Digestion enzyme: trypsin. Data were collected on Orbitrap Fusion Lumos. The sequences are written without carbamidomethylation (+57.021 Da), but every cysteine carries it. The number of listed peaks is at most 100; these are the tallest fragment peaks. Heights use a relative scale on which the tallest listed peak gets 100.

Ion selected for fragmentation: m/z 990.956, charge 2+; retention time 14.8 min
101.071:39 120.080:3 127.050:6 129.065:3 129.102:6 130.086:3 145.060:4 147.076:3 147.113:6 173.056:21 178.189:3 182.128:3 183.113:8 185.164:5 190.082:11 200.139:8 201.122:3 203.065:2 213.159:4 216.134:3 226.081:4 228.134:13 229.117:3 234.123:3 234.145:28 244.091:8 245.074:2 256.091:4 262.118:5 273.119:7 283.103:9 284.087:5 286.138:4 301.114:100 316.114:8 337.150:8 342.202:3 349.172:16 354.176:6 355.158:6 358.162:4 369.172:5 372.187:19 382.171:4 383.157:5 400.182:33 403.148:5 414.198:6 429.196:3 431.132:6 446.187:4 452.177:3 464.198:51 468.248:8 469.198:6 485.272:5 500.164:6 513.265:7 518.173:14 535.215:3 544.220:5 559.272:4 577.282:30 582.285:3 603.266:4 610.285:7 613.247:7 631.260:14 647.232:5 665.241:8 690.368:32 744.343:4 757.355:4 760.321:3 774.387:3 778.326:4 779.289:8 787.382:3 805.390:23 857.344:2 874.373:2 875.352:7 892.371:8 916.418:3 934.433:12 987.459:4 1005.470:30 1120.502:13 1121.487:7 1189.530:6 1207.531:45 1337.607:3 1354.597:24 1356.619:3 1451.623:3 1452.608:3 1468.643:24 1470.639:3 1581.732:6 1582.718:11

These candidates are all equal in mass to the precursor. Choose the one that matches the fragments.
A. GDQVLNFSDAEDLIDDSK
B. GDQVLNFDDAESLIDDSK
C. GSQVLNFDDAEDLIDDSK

A. Matched b and y ions by option: 19 for A, 15 for B and 14 for C.

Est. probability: 99%
Fragment annotation: imm. Q 101.071 | imm. F 120.080 | y1-H2O 129.102 | y1-NH3 130.086 | a2 145.060 | y1 147.113 | b2 173.056 | internal VL-CO 185.164 | internal QV-CO 200.139 | internal DL-CO 201.122 | internal SD 203.065 | internal VL 213.159 | y2-H2O 216.134 | internal QV 228.134 | internal DL 229.117 | internal NF-CO 234.123 | y2 234.145 | internal DQ 244.091 | internal NF 262.118 | a3 273.119 | b3-H2O 283.103 | b3-NH3 284.087 | b3 301.114 | internal DAE 316.114 | internal DLI 342.202 | y3 349.172 | internal EDL 358.162 | a4 372.187 | b4-H2O 382.171 | b4-NH3 383.157 | b4 400.182 | internal SDAE 403.148 | internal AEDL 429.196 | y4-H2O 446.187 | y4 464.198 | a5 485.272 | b5 513.265 | y5-H2O 559.272 | y5 577.282 | b6-NH3 610.285 | y6 690.368 | b7-NH3 757.355 | b7 774.387 | y7-H2O 787.382 | y7 805.390 | y8-H2O 916.418 | y8 934.433 | y9-H2O 987.459 | y9 1005.470 | y10 1120.502 | y11-H2O 1189.530 | y11 1207.531 | y12 1354.597 | y13-NH3 1451.623 | y13 1468.643 | y14 1581.732